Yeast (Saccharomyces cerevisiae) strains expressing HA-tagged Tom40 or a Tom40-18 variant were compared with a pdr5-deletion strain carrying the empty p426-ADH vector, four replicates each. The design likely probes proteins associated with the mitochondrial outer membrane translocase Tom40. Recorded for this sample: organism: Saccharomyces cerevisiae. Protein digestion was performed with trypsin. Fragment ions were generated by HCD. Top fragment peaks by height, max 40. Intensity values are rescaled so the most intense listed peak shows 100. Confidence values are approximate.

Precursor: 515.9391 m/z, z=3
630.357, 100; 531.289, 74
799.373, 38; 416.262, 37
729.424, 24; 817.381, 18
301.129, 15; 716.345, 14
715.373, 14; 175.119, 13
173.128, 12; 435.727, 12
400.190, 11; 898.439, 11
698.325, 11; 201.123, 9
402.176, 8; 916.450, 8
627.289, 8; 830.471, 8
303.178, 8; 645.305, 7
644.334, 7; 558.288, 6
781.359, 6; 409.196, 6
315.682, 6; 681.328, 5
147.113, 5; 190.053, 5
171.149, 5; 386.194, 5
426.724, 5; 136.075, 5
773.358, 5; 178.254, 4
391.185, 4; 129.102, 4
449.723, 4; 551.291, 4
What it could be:
- YHTVGSATVVDLQR - 0.99
Monoisotopic mass: 1544.7947 Da | Cleavages seen: 10 of 13
Annotation: 136.08 = immonium Y | 173.13 = TV-CO internal | 175.12 = y1 | 201.12 = TV internal | 301.13 = b2 | 303.18 = y2 | 315.68 = y5++ | 400.19 = b8-H2O++ | 402.18 = b3 | 409.20 = b8++ | 416.26 = y3 | 449.72 = b9-H2O++ | 531.29 = y4 | 627.29 = b6-H2O | 630.36 = y5 | 645.31 = b6 | 698.33 = b7-H2O | 729.42 = y6 | 799.37 = b8-H2O | 817.38 = b8 | 830.47 = y7 | 898.44 = b9-H2O | 916.45 = b9